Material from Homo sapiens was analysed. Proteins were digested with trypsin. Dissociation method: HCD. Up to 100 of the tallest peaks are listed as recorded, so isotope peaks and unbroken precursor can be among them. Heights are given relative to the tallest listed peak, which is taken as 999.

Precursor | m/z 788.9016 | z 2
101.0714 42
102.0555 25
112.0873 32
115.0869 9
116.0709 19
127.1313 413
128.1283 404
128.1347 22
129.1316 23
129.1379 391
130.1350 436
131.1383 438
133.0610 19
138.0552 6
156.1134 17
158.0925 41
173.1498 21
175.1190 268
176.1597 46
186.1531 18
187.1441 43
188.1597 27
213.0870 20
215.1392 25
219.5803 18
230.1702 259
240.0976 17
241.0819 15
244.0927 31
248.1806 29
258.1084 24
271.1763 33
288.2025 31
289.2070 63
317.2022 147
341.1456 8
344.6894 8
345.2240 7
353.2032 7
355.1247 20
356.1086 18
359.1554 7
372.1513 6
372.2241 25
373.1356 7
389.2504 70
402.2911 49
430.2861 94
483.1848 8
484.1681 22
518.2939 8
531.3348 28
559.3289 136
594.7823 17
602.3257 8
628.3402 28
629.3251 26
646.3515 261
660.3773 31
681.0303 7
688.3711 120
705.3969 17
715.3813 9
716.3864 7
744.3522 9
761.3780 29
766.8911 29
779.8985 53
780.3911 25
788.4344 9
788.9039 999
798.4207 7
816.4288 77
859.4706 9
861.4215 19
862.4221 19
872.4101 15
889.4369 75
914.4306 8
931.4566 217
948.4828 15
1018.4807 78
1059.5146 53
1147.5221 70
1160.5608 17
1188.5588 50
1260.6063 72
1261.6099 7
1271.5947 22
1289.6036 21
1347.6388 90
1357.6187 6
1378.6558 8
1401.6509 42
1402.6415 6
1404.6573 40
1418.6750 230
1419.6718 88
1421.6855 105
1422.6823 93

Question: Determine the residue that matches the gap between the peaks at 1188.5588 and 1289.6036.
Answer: The observed gap, 101.0448, agrees with the residue mass of threonine (T), 101.0477.

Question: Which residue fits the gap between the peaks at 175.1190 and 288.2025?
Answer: The observed gap, 113.0835, agrees with the residue mass of leucine or isoleucine (L/I), 113.0841.

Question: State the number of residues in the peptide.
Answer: A total of 11 residues.

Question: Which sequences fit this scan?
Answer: (+229.16)-SLEEQDQETLR
Probability: 0.90
Competing matches: none found

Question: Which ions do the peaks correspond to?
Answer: 175.1190 (y1) | 288.2025 (y2) | 389.2504 (y3) | 518.2939 (y4) | 646.3515 (y5) | 761.3780 (y6) | 889.4369 (y7) | 1018.4807 (y8) | 1147.5221 (y9) | 1260.6063 (y10) | 317.2022 (b1) | 430.2861 (b2) | 559.3289 (b3) | 688.3711 (b4) | 816.4288 (b5) | 931.4566 (b6) | 1059.5146 (b7) | 1188.5588 (b8) | 1289.6036 (b9) | 158.0925 (y1-NH3) | 271.1763 (y2-NH3) | 372.2241 (y3-NH3) | 628.3402 (y5-H2O) | 629.3251 (y5-NH3) | 744.3522 (y6-NH3) | 872.4101 (y7-NH3) | 798.4207 (b5-H2O) | 914.4306 (b6-NH3) | 1271.5947 (b9-H2O) | 289.2070 (a1) | 402.2911 (a2) | 531.3348 (a3) | 660.3773 (a4) | 788.4344 (a5) | 1160.5608 (a8) | 1261.6099 (a9) | 779.8985 (precursor-H2O++) | 788.9039 (precursor++) | 187.1441 (int(TL-CO)) | 215.1392 (int(TL)) | 240.0976 (int(EQ-H2O)) | 244.0927 (int(QD)) | 258.1084 (int(EQ)) | 341.1456 (int(QET-H2O)) | 355.1247 (int(EQD-H2O)) | 359.1554 (int(QET)) | 372.1513 (int(QDQ)) | 373.1356 (int(EQD)) | 101.0714 (immonium Q) | 102.0555 (immonium E) | 112.0873 (immonium R-NH3) | 230.1702 (intact tag) | 127.1313 (tag reporter) | 128.1283 (tag reporter) | 128.1347 (tag reporter) | 129.1316 (tag reporter) | 129.1379 (tag reporter) | 130.1350 (tag reporter) | 131.1383 (tag reporter)

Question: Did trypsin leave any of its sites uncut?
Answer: Missed cleavages: none.